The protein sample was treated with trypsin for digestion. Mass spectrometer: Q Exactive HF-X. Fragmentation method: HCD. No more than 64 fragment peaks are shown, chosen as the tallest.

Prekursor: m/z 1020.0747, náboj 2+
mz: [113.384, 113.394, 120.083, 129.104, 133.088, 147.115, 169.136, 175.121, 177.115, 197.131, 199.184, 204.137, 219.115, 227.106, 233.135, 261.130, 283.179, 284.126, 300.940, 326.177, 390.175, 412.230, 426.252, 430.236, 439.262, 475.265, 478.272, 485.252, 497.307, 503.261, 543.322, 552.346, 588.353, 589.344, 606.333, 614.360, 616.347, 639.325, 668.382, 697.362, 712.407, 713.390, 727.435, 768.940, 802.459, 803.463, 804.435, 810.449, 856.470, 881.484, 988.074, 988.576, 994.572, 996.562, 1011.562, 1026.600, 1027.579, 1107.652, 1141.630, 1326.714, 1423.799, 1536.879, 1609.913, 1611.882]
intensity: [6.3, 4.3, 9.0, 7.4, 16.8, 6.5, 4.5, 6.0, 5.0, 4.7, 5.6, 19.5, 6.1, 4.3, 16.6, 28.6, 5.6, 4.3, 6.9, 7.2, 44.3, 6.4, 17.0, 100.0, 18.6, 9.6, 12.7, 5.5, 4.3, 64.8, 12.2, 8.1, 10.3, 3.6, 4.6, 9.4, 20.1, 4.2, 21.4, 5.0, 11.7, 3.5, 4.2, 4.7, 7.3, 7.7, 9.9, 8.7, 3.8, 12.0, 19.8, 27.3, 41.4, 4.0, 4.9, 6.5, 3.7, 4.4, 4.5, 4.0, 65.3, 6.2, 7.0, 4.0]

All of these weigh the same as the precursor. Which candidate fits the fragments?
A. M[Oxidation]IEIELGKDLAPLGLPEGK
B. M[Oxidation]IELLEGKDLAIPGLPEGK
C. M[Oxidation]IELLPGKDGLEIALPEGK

Option: C; peptide: M[Oxidation]IELLPGKDGLEIALPEGK.

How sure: confident, 99%
Assigned peaks: 430.236: y4 | 1423.799: y14 | 503.261: b4 | 390.175: b3 | 261.130: b2 | 988.576: parent-CH4SO(2+) M+1 | 616.347: b5 | 988.074: parent-CH4SO(2+) | 204.137: y2 | 439.262: b4-CH4SO | 233.135: a2 | 543.322: y5 | 712.407: y14(2+) | 588.353: a5 | 475.265: a4 | 614.360: y6 | 552.346: b5-CH4SO | 129.104: y1-H2O | 326.177: b3-CH4SO | 1609.913: b15 | 1026.600: y10 | 147.115: y1 | 1536.879: y15 | 283.179: internal PGK | 485.252: b4-H2O | 1011.562: parent-NH3(2+) | 197.131: b2-CH4SO | 768.940: y15(2+) | 1141.630: y11 | 227.106: internal PE | 284.126: internal PEG